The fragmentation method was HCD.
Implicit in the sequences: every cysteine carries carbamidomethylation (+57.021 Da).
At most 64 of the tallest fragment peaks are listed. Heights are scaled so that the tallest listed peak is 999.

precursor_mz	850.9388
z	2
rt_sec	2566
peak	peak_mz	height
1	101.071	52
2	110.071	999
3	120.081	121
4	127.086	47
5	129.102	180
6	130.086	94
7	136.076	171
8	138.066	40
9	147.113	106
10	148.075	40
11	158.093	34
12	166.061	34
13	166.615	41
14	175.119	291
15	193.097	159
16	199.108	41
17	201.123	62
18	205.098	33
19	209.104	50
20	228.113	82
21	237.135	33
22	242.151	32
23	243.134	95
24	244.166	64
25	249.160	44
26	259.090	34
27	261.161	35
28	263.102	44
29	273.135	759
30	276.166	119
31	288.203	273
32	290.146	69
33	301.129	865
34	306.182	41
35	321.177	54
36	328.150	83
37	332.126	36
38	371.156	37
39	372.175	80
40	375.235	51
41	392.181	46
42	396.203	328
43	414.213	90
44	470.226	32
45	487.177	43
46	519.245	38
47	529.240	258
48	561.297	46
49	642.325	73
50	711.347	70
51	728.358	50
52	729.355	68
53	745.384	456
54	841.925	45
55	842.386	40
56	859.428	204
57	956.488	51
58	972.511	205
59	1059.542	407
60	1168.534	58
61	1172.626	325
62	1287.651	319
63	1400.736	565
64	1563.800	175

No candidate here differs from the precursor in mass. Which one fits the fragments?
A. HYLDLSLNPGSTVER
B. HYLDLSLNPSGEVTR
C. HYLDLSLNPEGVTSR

It's B: HYLDLSLNPSGEVTR.

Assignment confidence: high, 99%
Assignments: 175.119 y1, 276.166 y2, 375.235 y3, 561.297 y5, 745.384 y7, 859.428 y8, 972.511 y9, 1059.542 y10, 1172.626 y11, 1287.651 y12, 1400.736 y13, 1563.800 y14, 301.129 b2, 414.213 b3, 529.240 b4, 642.325 b5, 729.355 b6, 956.488 b8, 158.093 y1-NH3, 728.358 y7-NH3, 396.203 b3-H2O, 711.347 b6-H2O, 273.135 a2, 841.925 precursor-H2O++, 201.123 int. LS, 371.156 int. PSGE, 392.181 int. YLD, 470.226 int. PSGEV, 110.071 H immonium, 136.076 Y immonium